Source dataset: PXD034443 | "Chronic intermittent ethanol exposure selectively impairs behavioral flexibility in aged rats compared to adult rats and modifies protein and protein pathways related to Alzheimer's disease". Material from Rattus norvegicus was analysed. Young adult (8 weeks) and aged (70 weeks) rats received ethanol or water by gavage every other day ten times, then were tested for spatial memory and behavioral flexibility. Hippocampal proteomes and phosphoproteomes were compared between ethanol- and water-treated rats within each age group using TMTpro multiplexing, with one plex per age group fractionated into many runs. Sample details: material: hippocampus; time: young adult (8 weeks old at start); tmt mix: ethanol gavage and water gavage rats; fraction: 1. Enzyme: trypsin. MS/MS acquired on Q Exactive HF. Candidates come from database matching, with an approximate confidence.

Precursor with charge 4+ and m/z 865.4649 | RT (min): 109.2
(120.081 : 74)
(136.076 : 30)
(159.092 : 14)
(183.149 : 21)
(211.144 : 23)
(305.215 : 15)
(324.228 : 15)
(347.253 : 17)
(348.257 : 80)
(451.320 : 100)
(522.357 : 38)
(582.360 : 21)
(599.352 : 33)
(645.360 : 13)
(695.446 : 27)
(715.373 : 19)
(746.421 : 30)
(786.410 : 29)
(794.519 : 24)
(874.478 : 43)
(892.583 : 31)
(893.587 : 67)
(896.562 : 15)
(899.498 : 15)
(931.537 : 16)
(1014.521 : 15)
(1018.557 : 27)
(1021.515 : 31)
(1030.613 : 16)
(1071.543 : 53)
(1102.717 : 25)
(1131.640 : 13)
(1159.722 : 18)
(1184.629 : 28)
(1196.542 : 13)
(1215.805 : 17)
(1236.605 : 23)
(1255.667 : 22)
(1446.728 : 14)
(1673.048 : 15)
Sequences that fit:
  (+304.21)-FFFQM(+15.99)SQPIPSYLIALAIGDLASAEVGPR [0.90]
Modifications: a TMTpro tag on the N-terminus and oxidation on M5; Elemental formula: C155[13C]7H249N35[15N]2O44S; Calculated monoisotopic mass: 3457.8280 Da; Error: +0.7 ppm; Intensity explained: 45%; Bonds covered: 12 of 28; Organism: Rattus norvegicus; Order not fixed by the main ion series: F1-F2, S6-Q7, P8-L16, S23-R29
Peak labels:
120.081 immonium F
136.076 immonium Y
183.149 PI-CO internal
211.144 PI internal
305.215 tag ion
599.352 b2
645.360 PSYLIA internal
715.373 y7
746.421 b3
786.410 y8
874.478 b4
899.498 y9
1014.521 y10
1021.515 b5
1071.543 y11
1184.629 y12
1236.605 b7
1255.667 y13